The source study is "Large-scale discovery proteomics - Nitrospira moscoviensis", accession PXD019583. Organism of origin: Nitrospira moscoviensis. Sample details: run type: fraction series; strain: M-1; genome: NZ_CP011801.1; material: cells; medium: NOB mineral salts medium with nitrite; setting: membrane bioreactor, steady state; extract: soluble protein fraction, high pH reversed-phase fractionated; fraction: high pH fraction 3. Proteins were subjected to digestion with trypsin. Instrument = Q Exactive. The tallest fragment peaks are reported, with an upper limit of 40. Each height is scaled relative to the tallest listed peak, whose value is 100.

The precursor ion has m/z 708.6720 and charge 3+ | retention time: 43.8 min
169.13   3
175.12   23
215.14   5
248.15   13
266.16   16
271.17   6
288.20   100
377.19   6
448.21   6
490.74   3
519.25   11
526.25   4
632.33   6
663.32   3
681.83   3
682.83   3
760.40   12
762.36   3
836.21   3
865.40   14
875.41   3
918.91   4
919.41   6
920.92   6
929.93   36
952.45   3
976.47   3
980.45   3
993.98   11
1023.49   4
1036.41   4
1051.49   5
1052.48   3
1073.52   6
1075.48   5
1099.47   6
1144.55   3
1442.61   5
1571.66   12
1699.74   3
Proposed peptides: none found
Measured neutral mass: 2122.994 Da